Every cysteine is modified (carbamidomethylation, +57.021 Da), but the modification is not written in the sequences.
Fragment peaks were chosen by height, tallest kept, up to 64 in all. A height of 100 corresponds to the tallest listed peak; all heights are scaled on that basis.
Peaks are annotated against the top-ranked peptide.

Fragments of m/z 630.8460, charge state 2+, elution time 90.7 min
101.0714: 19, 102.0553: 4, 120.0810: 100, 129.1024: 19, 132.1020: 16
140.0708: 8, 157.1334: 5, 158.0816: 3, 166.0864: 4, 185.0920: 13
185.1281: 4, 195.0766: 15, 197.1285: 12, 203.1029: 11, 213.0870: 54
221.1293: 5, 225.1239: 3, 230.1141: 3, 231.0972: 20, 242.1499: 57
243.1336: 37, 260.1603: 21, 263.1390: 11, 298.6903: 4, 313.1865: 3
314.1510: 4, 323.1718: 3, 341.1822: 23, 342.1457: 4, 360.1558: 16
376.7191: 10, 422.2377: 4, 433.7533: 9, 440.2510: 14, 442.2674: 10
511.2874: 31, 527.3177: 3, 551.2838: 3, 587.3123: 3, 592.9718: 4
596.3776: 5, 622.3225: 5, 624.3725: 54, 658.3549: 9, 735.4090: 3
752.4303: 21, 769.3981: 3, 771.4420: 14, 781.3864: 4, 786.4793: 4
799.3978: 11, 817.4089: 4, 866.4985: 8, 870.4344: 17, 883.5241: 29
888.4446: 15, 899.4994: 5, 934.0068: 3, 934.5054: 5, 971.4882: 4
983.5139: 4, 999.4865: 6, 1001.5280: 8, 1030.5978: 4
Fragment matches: 101.0714 [imm. Q], 102.0553 [a1], 120.0810 [imm. F], 132.1020 [y1], 157.1334 [internal AI-CO], 185.1281 [internal AI], 203.1029 [a2], 213.0870 [b2-H2O], 231.0972 [b2], 242.1499 [y2-H2O], 243.1336 [y2-NH3], 260.1603 [y2], 313.1865 [internal AIQ], 341.1822 [internal PDK], 360.1558 [b3-H2O], 433.7533 [y8-NH3^2], 440.2510 [internal PDKV], 442.2674 [y8^2], 511.2874 [internal PDKVA], 624.3725 [internal PDKVAI], 786.4793 [y7], 799.3978 [b7-H2O], 817.4089 [b7], 866.4985 [y8-NH3], 870.4344 [b8-H2O], 883.5241 [y8], 888.4446 [b8], 983.5139 [b9-H2O], 1001.5280 [b9], 1030.5978 [y9]
Peptide call: ETFPDKVAIQL
Match probability: 99%
Modifications: none | Molecular formula: C58H93N13O18 | Theoretical neutral mass: 1259.6762 Da | Matched intensity: 73% | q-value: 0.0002 | From protein: Glycogen phosphorylase, brain form (PYGB, P11216) | Residues: 328-338 | Stretches of unproven order: E1-T2, D5-V7

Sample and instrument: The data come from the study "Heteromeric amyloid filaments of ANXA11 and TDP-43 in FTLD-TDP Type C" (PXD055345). Derived from Homo sapiens. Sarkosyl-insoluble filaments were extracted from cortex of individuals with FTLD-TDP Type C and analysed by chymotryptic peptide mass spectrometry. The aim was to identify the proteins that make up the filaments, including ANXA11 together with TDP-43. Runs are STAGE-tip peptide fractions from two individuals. Sample details: material: prefrontal cortex, sarkosyl-insoluble filament extract; clinical group: FTLD-TDP type C; extract: sarkosyl-insoluble, chymotrypsin digest; fraction: 3. Digestion protease: chymotrypsin. Spectra were recorded on Q Exactive Plus using HCD fragmentation.